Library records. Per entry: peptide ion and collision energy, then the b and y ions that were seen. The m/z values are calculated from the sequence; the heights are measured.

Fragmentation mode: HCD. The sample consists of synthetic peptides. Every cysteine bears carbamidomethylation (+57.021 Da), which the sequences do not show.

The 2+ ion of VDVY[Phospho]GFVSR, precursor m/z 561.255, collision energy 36
175.119/220 (y1)
215.103/380 (b2)
262.151/260 (y2)
314.171/40 (b3)
361.219/170 (y3)
454.207/170 (y7(2+))
508.288/110 (y4)
565.309/740 (y5)
808.339/1000 (y6)
907.407/380 (y7)
1022.434/340 (y8)

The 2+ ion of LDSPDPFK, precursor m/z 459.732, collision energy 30
147.113/270 (y1)
229.118/590 (b2)
294.181/80 (y2)
302.160/90 (y5(2+))
316.150/70 (b3)
345.676/80 (y6(2+))
391.234/1000 (y3)
506.261/170 (y4)
603.314/500 (y5)
690.346/890 (y6)
805.373/770 (y7)

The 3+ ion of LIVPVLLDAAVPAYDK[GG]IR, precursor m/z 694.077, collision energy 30
175.119/20 (y1)
227.175/530 (b2)
288.203/10 (y2)
326.244/90 (b3)
423.297/70 (b4)
488.764/610 (y7(2+))
522.365/30 (b5)
530.341/50 (y3)
635.449/20 (b6)
645.368/50 (y4)
808.431/110 (y5)
863.560/30 (b8)
877.994/80 (y15(2+))
879.468/80 (y6)
927.528/30 (y16(2+))
934.597/40 (b9)
976.521/1000 (y7)
1005.634/50 (b10)
1075.589/90 (y8)
1146.627/60 (y9)
1217.664/40 (y10)
1332.691/50 (y11)
1445.775/20 (y12)

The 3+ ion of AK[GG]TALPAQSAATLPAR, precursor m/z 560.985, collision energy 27
172.108/10 (y3(2+))
175.119/40 (y1)
300.179/20 (b5(2+))
314.182/120 (b2)
314.692/10 (y6(2+))
343.209/440 (y3)
348.706/240 (b6(2+))
384.224/80 (b7(2+))
393.727/10 (y8(2+))
415.230/60 (b3)
448.253/120 (b8(2+))
456.293/260 (y4)
457.756/30 (y9(2+))
486.267/70 (b4)
491.769/160 (b9(2+))
527.288/50 (b10(2+))
541.801/170 (y11(2+))
557.341/740 (y5)
562.807/30 (b11(2+))
598.343/30 (y12(2+))
599.351/1000 (b5)
613.330/20 (b12(2+))
628.378/1000 (y6)
696.404/40 (b6)
699.415/390 (y7)
767.441/340 (b7)
786.447/660 (y8)
895.500/90 (b8)
914.505/100 (y9)
982.532/30 (b9)
985.543/30 (y10)
1053.569/20 (b10)
1082.595/10 (y11)